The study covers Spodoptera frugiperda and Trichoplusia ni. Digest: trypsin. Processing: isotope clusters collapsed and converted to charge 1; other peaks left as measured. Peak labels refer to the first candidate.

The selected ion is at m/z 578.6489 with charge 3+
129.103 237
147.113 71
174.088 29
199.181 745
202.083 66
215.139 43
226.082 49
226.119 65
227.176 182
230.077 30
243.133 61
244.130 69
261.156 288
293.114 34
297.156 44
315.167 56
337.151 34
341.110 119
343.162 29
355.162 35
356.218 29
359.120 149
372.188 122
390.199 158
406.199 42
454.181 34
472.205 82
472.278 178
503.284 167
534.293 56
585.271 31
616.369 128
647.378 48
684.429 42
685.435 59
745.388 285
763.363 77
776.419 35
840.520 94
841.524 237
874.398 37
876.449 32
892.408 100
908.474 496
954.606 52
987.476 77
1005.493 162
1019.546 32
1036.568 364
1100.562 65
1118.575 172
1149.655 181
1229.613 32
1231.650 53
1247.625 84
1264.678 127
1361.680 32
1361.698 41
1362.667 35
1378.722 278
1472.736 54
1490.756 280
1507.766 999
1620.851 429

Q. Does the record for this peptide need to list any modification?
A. Nope.

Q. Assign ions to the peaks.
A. y1 +K 147.113 | y2 +N 261.156 | y3 +E 390.199 | y4 +I 503.284 | y5 +I 616.369 | y7 +YE 908.474 | y8 +K 1036.568 | y9 +L 1149.655 | y10 +D 1264.678 | y11 +N 1378.722 | y12 +E 1507.766 | y13 +I 1620.851 | b2 +LI 227.176 | b3 +E 356.218 | b9 1118.575 | b10 +I 1231.650 | y1-H2O 129.103 | y2-NH3 244.130 | y3-H2O 372.188 | y8-NH3 1019.546 | y11-NH3 1361.698 | y12-H2O^2+ 745.388 | b9-H2O 1100.562 | a2 199.181 | internal ND-CO 202.083 | internal IE-CO 215.139 | internal ND 230.077 | internal IE 243.133 | internal YE 293.114 | internal END-H2O 341.110 | internal NDL 343.162 | internal END 359.120 | internal YEI 406.199 | internal IEND 472.205 | internal LKYE 534.293

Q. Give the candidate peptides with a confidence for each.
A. LIENDLKYEIIENK [0.99]

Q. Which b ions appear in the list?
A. b2, b3, b9 and b10.

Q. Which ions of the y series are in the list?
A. y1, y2, y3, y4, y5, y7, y8, y9, y10, y11, y12 and y13.